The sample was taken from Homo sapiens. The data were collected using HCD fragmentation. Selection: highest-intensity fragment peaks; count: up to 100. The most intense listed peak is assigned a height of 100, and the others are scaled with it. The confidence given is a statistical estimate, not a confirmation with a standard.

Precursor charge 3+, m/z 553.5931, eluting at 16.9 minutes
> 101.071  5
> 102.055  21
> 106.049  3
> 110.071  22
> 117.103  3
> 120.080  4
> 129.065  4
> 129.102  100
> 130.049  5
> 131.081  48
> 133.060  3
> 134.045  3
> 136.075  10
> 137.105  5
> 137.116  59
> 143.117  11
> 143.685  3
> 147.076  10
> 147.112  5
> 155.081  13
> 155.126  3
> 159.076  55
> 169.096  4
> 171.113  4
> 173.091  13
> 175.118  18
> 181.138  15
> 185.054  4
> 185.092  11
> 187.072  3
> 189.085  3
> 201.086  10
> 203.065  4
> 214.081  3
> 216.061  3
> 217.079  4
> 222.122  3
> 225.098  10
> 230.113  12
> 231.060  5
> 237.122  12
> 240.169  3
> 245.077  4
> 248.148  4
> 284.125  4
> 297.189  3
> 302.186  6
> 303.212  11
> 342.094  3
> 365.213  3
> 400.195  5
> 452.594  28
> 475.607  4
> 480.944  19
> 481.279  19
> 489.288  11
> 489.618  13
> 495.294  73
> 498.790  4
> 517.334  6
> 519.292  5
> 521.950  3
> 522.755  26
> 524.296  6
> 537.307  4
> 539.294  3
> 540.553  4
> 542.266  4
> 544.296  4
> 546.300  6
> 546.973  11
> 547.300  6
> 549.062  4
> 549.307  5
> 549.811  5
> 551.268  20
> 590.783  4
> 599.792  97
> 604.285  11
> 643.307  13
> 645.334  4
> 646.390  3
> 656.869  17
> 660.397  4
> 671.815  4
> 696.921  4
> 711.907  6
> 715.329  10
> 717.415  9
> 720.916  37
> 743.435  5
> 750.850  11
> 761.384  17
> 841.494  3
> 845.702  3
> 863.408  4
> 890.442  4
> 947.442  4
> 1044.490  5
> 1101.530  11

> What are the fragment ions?
102.055: imm. E | 131.081: a2 | 159.076: b2 | 175.118: y1 | 230.113: b3 | 284.125: internal-PGE | 303.212: y2 | 489.288: y4 | 522.755: y11 2+ | 542.266: y12-H2O 2+ | 546.300: y5 | 551.268: y12 2+ | 590.783: y13-H2O 2+ | 599.792: y13 2+ | 643.307: y14 2+ | 671.815: y15 2+ | 715.329: y16 2+ | 750.850: y17 2+ | 761.384: y8 | 890.442: y9 | 947.442: y10 | 1044.490: y11 | 1101.530: y12

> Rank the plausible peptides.
* SAASGSPGPGEGSAGGEKR (confidence 0.99)

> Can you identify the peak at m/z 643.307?
The peak at m/z 643.307 belongs to y14 2+, i.e. the last 14 residues (SPGPGEGSAGGEKR), charge 2+.

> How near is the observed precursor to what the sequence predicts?
m/z calculated: 553.5958. Resulting error: -4.9 ppm.